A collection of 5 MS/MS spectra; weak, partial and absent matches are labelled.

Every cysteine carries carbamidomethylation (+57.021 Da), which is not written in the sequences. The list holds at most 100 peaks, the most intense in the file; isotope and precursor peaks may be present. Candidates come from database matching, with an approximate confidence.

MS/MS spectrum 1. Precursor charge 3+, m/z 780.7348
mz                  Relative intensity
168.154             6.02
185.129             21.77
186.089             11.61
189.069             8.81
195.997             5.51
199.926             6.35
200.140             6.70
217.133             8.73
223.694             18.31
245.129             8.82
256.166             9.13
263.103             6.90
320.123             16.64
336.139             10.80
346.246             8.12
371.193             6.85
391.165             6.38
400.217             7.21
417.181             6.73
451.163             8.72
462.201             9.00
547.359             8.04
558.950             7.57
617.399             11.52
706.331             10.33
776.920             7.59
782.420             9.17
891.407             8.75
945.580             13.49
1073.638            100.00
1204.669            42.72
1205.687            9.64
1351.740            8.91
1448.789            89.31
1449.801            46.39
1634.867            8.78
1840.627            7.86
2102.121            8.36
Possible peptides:
1. MGFDAAIANPFMGANTLASLAKK with an M+1 precursor, 0.98
Calculated mass: 2338.1814 Da
Bonds covered: 11 of 22
From protein: Orotidine 5'-phosphate decarboxylase (pyrF, A0A060HKH4)
Protein positions: 106-128
Residues the ladder does not order: M1-G2, A5-I7, A8-N9, G13-A14, N15-L17, A18-L20, A21-K23
Fragment matches: 1073.638 (y11) | 1448.789 (y14) | 1449.801 (y14 13C) | 1204.669 (y12) | 185.129 (internal AI) | 320.123 (internal GFD) | 945.580 (y9) | 186.089 (internal AN) | 617.399 (y6) | 336.139 (b3) | 706.331 (b7) | 256.166 (internal AAI) | 1351.740 (y13) | 245.129 (internal PF) | 189.069 (b2) | 891.407 (b9) | 217.133 (internal PF-CO) | 451.163 (b4) | 346.246 (y3) | 400.217 (internal ANTL) | 263.103 (internal FD) | 371.193 (internal DAAI) | 200.140 (internal AK) | 391.165 (internal GFDA)

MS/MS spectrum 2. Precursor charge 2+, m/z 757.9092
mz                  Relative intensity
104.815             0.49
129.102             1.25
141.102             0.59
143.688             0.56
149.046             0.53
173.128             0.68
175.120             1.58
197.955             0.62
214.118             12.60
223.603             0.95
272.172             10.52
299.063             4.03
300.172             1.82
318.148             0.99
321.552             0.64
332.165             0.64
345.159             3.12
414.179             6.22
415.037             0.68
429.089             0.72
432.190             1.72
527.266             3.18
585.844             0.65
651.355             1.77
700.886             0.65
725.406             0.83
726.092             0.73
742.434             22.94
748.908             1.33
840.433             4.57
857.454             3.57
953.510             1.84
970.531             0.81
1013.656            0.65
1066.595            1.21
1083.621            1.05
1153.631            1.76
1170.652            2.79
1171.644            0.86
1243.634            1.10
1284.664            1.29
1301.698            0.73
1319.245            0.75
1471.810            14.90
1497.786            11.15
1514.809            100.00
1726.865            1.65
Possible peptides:
1. [Carbamyl]-AVMSLIDSNIRPR, 0.85
Calculated mass: 1513.8035 Da
Precursor error: +0.2 ppm
Bonds covered: 9 of 12
From protein: Dihydroxy-acid dehydratase (ilvD, A0A060HN71)
Protein positions: 236-248
Residues the ladder does not order: S8-R11
Fragment matches: 1514.809 (precursor) | 742.434 (y6) | 214.118 (b2) | 272.172 (y2) | 414.179 (b4-H2O) | 840.433 (y7-NH3) | 857.454 (y7) | 527.266 (b5-H2O) | 345.159 (b3) | 1170.652 (y10) | 953.510 (y8-NH3) | 651.355 (y11²⁺) | 1153.631 (y10-NH3) | 432.190 (b4) | 175.120 (y1) | 748.908 (precursor-H2O²⁺) | 1284.664 (y11-NH3) | 1066.595 (y9-NH3) | 1243.634 (b11) | 1083.621 (y9) | 318.148 (internal VMS) | 725.406 (y6-NH3) | 970.531 (y8) | 1301.698 (y11) | 700.886 (y12²⁺) | 585.844 (y10²⁺) | 332.165 (internal MSL)

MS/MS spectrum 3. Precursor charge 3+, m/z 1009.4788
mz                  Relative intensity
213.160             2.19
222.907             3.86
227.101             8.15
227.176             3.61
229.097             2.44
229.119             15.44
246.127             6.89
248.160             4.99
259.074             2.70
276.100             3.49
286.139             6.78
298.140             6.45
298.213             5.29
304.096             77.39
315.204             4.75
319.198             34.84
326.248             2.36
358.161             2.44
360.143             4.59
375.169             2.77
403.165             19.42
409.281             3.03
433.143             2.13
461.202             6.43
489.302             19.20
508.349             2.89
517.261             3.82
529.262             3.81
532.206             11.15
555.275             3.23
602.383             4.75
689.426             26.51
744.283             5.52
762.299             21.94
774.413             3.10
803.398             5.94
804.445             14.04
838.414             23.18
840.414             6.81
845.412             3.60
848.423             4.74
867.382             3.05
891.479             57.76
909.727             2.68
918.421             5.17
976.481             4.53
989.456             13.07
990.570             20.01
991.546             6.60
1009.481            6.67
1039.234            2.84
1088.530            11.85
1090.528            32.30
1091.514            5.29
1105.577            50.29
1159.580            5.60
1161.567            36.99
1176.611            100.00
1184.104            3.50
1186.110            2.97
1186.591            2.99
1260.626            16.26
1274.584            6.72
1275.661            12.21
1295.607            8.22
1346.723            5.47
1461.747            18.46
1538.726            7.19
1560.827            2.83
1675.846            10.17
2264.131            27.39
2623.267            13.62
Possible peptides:
1. DGMVEETPEAYKDVDAVADVSDSLGIATK with an M+1 precursor, 0.99
Calculated mass: 3024.4121 Da
Bonds covered: 18 of 28
From protein: tRNA-splicing ligase RtcB (rtcB, A0A060HJR9)
Protein positions: 450-478
Residues the ladder does not order: D1-M3, E6-T7, P8-K12, D19-V20, G25-I26, T28-K29
Fragment matches: 1176.611 (y12) | 304.096 (b3) | 891.479 (y9) | 1105.577 (y11) | 319.198 (y3) | 2264.131 (y22) | 689.426 (y7) | 838.414 (y17²⁺) | 762.299 (b7) | 403.165 (b4) | 489.302 (y5) | 1461.747 (y15) | 229.119 (internal VE) | 804.445 (y8) | 2623.267 (y25) | 1275.661 (y13) | 1088.530 (y11-NH3) | 532.206 (b5) | 1675.846 (y17) | 227.101 (internal PE) | 286.139 (internal VDA) | 298.140 (internal PEA) | 461.202 (internal PEAY) | 1159.580 (y12-NH3) | 744.283 (b7-H2O) | 1346.723 (y14) | 248.160 (y2) | 602.383 (y6) | 360.143 (internal EET) | 276.100 (a3) | 1560.827 (y16) | 375.169 (a4) | 358.161 (internal VEE)

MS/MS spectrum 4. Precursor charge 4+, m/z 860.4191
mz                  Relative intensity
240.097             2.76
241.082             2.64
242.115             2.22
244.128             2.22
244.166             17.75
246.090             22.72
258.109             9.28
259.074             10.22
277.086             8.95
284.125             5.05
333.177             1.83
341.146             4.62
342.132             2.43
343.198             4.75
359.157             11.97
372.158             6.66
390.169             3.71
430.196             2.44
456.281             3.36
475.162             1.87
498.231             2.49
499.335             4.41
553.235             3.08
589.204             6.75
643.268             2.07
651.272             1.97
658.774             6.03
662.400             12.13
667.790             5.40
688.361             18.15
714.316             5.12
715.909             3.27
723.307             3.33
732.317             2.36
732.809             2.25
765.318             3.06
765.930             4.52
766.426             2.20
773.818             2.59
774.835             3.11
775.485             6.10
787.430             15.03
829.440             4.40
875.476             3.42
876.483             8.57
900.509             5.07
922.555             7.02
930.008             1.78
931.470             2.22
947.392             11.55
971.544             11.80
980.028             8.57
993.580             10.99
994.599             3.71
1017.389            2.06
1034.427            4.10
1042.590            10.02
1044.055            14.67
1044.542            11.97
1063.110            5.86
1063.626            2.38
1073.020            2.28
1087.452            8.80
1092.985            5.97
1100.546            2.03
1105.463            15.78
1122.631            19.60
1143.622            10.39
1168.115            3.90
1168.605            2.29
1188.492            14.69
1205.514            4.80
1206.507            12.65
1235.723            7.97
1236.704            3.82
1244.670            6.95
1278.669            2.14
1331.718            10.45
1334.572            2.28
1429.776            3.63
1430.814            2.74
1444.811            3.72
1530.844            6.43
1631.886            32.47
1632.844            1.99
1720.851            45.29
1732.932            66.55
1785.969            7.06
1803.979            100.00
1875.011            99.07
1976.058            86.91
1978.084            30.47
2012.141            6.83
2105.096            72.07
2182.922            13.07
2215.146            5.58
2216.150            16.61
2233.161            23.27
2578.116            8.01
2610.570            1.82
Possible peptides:
1. MNN[Deamidated]NNKTESATQETAATTTGHLEAFLYRVPK, 0.45
2. MNNN[Deamidated]NKTESATQETAATTTGHLEAFLYRVPK, 0.45
Localization is not certain.
From protein: DUF1428 domain-containing protein (NVIE_014490, A0A060HK66)
Protein positions: 1-31
Fragment matches (top candidate): 1803.979 (y16) | 1875.011 (y17) | 1976.058 (y18) | 2105.096 (y19) | 1732.932 (y15) | 1631.886 (y14) | 2233.161 (y20) | 246.090 (b2) | 1122.631 (y9) | 244.166 (y2) | 2216.150 (y20-NH3) | 1105.463 (b10) | 1188.492 (b11-H2O) | 1044.055 (y19-H2O²⁺) | 1206.507 (b11) | 662.400 (y5) | 359.157 (b6²⁺) | 1044.542 (y19-NH3²⁺) | 947.392 (b8) | 993.580 (y8) | 258.109 (internal QE) | 1087.452 (b10-H2O) | 980.028 (y18-NH3²⁺) | 1235.723 (y10) | 1785.969 (y16-H2O) | 922.555 (y7) | 589.204 (b5) | 1530.844 (y13) | 775.485 (y6) | 658.774 (b12-H2O²⁺) | 2215.146 (y20-H2O) | 667.790 (b12²⁺) | 765.930 (y13²⁺) | 499.335 (y4) | 1034.427 (b9) | 1429.776 (y12) | 723.307 (b13-H2O²⁺) | 553.235 (b10²⁺) | 240.097 (internal QE-H2O) | 773.818 (b14-H2O²⁺) | 430.196 (internal ATQE) | 732.317 (b13²⁺) | 1334.572 (b12) | 244.128 (internal TAA) | 766.426 (y13²⁺ 13C) | 1017.389 (b9-NH3) | 475.162 (b4)

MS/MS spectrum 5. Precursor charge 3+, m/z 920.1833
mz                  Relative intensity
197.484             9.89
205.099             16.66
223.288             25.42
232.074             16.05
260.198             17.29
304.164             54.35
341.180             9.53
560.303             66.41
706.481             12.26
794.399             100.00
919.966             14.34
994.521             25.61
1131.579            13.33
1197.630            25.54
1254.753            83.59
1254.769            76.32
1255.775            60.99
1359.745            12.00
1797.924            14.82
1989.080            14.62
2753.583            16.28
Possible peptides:
1. GFVYEFKINVYAAPLSDKVIELLK with an M+2 precursor, 0.60
Fragment matches: 1254.769 (y11) | 1255.775 (y11 13C) | 304.164 (b3) | 1197.630 (b10) | 260.198 (y2) | 205.099 (b2)

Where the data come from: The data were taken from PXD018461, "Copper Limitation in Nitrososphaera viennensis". Biological source: Nitrososphaera viennensis EN76. Digestion was done with trypsin. Which instrument? Q Exactive Plus. Fragments with a clear isotope pattern were recalculated as singly charged ions.